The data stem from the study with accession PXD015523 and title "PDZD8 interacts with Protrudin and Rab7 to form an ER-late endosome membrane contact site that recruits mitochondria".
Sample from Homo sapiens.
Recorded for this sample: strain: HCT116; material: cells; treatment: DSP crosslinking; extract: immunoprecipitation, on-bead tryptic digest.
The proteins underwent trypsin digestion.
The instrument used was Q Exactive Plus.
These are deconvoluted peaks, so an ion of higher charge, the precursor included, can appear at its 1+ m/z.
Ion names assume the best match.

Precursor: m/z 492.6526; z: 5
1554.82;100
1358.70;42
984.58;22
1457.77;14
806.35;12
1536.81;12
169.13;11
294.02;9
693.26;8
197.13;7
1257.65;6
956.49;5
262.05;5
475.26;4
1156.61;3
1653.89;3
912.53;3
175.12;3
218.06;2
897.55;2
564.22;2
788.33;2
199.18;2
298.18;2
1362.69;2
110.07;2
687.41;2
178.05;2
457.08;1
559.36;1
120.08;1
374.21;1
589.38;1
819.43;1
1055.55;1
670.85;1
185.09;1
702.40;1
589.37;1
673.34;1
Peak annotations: [(175.12, "y1"), (589.38, "y5"), (197.13, "y5+++"), (819.43, "y7"), (956.49, "y8"), (1055.55, "y9"), (1156.61, "y10"), (1257.65, "y11"), (1358.70, "y12"), (1457.77, "y13"), (1554.82, "y14"), (1653.89, "y15"), (218.06, "b2"), (564.22, "b5"), (693.26, "b6"), (806.35, "b7"), (670.85, "y12-H2O++"), (1536.81, "y14-H2O"), (298.18, "PVT internal"), (110.07, "imm H"), (120.08, "imm F")]
Shortlist:
1. GC(+57.02)FQAEIVPVTTTVHDDKGTKR [0.99]
Formula: C105H171N31O35S; Calculated monoisotopic mass: 2458.2275 Da; Precursor mass error: -0.3 ppm; Organism: Homo sapiens; Observed mass: 2458.227 Da; Order not fixed by the main ion series: G1-C2, F3-A5, K18-K21